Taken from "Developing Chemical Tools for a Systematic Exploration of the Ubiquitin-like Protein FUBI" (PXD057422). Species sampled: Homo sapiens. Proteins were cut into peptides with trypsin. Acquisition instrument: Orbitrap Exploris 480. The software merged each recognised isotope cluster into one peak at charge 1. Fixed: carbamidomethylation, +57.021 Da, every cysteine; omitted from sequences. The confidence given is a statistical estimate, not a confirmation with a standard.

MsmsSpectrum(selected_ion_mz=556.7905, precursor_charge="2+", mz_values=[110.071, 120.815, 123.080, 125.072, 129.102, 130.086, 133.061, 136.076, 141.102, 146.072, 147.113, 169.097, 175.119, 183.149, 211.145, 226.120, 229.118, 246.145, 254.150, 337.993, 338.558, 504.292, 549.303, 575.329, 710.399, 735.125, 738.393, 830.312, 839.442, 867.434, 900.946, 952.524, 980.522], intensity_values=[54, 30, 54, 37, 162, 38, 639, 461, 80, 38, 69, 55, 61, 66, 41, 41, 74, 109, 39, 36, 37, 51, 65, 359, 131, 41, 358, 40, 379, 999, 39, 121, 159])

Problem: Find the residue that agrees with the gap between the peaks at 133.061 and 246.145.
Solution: Observed 113.084, residue mass 113.084, matched to leucine or isoleucine (L/I).

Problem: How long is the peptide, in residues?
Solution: It contains 9 residues.

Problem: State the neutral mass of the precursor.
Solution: Evaluating 2 × (m/z − 1.00728) gives 1111.566 Da.

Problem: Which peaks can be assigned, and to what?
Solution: 133.061: y1, 246.145: y2, 504.292: b4, 575.329: b5, 738.393: b6, 867.434: b7, 980.522: b8, 229.118: y2-NH3, 710.399: a6, 839.442: a7, 952.524: a8, 136.076: imm. Y

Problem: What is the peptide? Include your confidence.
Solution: {"RAYIAYELN": "99%"}

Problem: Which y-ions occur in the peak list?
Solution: y1 and y2.

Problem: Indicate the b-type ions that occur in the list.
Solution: b4, b5, b6, b7 and b8.

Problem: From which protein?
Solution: Acetyl-CoA carboxylase 1 (ACACA, Q13085), residues 1156 to 1164.